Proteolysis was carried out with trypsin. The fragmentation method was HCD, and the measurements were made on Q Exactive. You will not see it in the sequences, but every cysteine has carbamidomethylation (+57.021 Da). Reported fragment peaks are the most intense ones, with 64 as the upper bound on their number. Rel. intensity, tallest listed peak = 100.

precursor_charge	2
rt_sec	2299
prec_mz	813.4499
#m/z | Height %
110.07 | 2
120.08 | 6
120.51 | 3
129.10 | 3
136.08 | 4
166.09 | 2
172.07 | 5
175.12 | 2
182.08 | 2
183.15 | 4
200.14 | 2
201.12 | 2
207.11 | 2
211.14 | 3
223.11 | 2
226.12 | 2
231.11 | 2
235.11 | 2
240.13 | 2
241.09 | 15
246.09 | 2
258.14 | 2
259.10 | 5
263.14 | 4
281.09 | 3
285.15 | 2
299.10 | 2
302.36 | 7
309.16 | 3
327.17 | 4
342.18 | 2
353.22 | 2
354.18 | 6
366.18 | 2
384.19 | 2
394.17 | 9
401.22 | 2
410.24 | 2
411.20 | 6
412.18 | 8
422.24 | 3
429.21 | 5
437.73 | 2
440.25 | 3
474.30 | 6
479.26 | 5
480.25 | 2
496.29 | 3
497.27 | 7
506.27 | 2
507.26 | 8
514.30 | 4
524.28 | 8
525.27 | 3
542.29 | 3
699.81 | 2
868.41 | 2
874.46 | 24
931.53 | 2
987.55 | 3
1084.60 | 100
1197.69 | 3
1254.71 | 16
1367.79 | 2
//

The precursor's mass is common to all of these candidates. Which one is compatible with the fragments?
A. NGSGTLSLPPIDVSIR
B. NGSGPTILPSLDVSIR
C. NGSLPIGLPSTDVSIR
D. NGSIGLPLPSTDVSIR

The peptide is NGSIGLPLPSTDVSIR (D).

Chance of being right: 0.99
Assignments:
y10 1084.60
y8 874.46
y12 1254.71
b3-18 241.09
b5-17 412.18
b6-18 524.28
b5-18 411.20
b4-18 354.18
y4 474.30
b3 259.10
b5 429.21
b2 172.07
int. LP-28 183.15
a6 514.30
int. LP 211.14
y11 1197.69
b6 542.29
b6-17 525.27
y9 987.55
int. SI 201.12
y1 175.12
y8^2 437.73
int. GSI 258.14
int. GSI-18 240.13
y13 1367.79
a5 401.22
a3 231.11